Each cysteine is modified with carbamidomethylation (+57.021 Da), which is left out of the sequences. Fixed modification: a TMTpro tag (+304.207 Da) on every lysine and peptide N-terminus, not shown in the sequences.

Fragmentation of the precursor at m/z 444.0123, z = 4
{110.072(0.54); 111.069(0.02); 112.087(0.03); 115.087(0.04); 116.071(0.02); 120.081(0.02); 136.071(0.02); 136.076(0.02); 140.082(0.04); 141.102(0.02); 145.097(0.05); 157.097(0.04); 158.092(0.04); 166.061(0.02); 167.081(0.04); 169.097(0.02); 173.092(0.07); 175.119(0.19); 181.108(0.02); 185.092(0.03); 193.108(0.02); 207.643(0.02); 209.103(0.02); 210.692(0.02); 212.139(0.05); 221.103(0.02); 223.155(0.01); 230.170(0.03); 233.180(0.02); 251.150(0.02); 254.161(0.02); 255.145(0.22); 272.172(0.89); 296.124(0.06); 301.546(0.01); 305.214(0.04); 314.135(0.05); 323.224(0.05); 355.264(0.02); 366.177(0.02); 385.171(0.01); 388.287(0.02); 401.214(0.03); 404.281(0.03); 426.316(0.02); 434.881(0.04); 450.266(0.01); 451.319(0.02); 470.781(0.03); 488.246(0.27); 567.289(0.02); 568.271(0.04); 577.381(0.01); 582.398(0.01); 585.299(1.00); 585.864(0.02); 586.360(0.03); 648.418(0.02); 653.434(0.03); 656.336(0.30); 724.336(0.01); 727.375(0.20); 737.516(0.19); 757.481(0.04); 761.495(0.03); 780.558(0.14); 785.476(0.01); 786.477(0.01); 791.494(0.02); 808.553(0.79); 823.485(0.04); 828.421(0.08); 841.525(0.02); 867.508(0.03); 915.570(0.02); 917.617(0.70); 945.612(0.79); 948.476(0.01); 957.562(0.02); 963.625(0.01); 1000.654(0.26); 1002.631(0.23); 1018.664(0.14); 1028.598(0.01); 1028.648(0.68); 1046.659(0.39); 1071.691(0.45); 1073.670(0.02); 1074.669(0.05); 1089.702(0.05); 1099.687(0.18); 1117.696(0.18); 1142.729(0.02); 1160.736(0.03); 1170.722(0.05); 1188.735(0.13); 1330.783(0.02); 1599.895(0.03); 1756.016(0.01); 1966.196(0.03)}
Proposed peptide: KAHTAAPSEPR
Reliability: 99%
PTMs: only the fixed ones
Share of listed intensity explained: 80%
Measured neutral mass: 1772.020 Da
Ions assigned: [(110.072, "immonium H"), (112.087, "immonium R-NH3"), (141.102, "int. AP-CO"), (145.097, "int. TA-CO"), (157.097, "int. PS-CO"), (158.092, "y1-NH3"), (167.081, "int. PS-H2O"), (169.097, "int. AP"), (173.092, "int. TA"), (175.119, "y1"), (181.108, "int. AH-CO"), (185.092, "int. PS"), (209.103, "int. AH"), (254.161, "y2-H2O"), (255.145, "y2-NH3"), (272.172, "y2"), (296.124, "int. PSE-H2O"), (305.214, "cleaved tag"), (314.135, "int. PSE"), (385.171, "int. APSE"), (401.214, "y3"), (488.246, "y4"), (567.289, "y5-H2O"), (568.271, "y5-NH3"), (585.299, "y5"), (585.864, "b6-H2O^2"), (586.360, "b6-NH3^2"), (656.336, "y6"), (727.375, "y7"), (737.516, "b1"), (780.558, "a2"), (808.553, "b2"), (828.421, "y8"), (917.617, "a3"), (945.612, "b3"), (1018.664, "a4"), (1028.648, "b4-H2O"), (1046.659, "b4"), (1089.702, "a5"), (1099.687, "b5-H2O"), (1117.696, "b5"), (1160.736, "a6"), (1170.722, "b6-H2O"), (1188.735, "b6")]

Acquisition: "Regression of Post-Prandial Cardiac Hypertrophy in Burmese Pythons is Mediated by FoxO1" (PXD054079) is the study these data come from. The sample derives from Python bivittatus. The study asks how post-prandial cardiac hypertrophy in Burmese pythons regresses during fasting after a meal. Python ventricular tissue from several feeding timepoints (2 pythons per timepoint, 2 preparations per ventricle) was profiled by TMT-based proteomics alongside transcriptomics, and FoxO1 function was tested in cultured cardiomyocytes treated with post-fed python plasma. Sample conditions: material: heart ventricle tissue; mixed: pooled feeding timepoints (TMT multiplex). Peptides were generated by digestion with trypsin. MS used: Q Exactive HF-X. The software merged each recognised isotope cluster into one peak at charge 1.